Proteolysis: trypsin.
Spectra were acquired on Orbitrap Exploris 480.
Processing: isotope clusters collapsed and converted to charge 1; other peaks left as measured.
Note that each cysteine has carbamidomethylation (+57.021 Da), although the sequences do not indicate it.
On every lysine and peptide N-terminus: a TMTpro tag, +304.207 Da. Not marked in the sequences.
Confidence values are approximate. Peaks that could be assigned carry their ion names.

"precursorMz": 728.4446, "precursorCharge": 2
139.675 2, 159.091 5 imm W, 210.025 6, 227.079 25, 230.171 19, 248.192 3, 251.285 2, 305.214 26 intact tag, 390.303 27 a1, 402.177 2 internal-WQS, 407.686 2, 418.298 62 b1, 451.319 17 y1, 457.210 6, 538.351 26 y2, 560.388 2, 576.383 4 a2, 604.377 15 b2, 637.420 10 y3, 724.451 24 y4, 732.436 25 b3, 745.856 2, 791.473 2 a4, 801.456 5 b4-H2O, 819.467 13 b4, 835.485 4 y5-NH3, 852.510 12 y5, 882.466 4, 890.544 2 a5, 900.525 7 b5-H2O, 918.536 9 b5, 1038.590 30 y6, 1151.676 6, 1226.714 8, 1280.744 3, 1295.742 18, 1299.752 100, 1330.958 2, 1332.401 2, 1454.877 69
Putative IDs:
  IWQSVSK (50%)
  LWQSVSK (50%)
Observed mass: 1454.875 Da